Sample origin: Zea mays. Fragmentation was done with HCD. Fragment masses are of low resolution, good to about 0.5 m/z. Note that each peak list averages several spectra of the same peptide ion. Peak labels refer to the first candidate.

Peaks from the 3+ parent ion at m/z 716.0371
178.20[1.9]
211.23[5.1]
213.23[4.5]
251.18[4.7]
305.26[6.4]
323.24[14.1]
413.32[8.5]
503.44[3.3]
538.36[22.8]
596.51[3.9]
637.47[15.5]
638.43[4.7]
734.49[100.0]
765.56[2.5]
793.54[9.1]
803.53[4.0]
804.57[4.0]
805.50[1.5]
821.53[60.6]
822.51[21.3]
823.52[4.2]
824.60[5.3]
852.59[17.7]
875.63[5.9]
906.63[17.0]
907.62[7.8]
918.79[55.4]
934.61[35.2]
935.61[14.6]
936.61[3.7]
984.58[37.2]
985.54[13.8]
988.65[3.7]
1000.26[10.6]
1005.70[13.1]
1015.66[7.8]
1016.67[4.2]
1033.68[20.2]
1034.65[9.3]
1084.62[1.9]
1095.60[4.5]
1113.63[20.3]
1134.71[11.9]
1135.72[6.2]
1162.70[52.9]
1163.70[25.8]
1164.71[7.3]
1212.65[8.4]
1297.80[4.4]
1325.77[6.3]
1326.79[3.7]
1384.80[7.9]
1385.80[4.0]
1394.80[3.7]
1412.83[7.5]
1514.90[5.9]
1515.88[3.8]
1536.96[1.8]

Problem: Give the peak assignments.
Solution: y2-NH3 at 305.26; y4 at 538.36; y5 at 637.47; y5 isotope at 638.43; y6 at 734.49; a7 at 793.54; y7 or b7 at 821.53; a8 at 906.63; y16++ at 918.79; b8 at 934.61; b8 isotope at 935.61; y8 at 984.58; y8 isotope at 985.54; y17++ at 1000.26; a9 at 1005.70; b9-H2O at 1015.66; b9 at 1033.68; b9 isotope at 1034.65; y9-H2O at 1095.60; y9 at 1113.63; a10 at 1134.71; b10 at 1162.70; b10 isotope at 1163.70; y10 at 1212.65; b12-H2O at 1394.80; b12 at 1412.83

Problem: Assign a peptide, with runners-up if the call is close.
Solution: FYSGRPIIVEYSPVTDFR (0.99)

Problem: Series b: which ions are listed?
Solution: b8, b9, b10 and b12.